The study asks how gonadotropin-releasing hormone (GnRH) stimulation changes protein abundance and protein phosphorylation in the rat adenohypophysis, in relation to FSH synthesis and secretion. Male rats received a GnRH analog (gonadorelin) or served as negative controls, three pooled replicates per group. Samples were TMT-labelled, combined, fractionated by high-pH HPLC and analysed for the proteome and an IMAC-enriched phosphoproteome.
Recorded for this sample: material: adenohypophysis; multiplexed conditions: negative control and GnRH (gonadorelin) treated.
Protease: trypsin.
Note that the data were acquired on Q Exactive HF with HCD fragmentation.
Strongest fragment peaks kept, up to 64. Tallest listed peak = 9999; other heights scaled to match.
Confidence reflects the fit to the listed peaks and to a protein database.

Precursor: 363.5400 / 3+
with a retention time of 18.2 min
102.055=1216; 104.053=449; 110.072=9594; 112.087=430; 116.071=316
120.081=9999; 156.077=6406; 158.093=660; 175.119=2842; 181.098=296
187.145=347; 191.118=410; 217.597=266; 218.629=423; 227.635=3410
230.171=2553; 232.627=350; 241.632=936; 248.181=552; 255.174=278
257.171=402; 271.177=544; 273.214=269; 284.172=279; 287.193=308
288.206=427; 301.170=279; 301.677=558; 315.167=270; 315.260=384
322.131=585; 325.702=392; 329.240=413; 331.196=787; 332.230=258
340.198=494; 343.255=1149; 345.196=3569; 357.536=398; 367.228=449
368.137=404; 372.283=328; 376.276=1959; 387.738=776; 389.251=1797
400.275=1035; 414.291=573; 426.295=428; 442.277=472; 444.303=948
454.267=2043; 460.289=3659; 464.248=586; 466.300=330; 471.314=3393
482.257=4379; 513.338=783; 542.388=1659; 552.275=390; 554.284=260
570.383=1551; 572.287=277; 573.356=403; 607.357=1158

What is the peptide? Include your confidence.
{"(+229.16)-DHFATIR": 0.99}

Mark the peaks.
{"immonium H": 110.072, "immonium R-NH3": 112.087, "immonium F": 120.081, "y1-NH3": 158.093, "y1": 175.119, "tag ion": 230.171, "b2-H2O 2+": 232.627, "b2 2+": 241.632, "y2-NH3": 271.177, "y2": 288.206, "b3 2+": 315.167, "b1": 345.196, "p-H2O 3+": 357.536, "y3": 389.251, "y4-H2O": 442.277, "y4": 460.289, "b2-H2O": 464.248, "b2": 482.257, "y5": 607.357}

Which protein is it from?
Serine/threonine-protein kinase TAO2 (Taok2, Q9JLS3), residues 466 to 472.

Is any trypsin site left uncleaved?
No, none.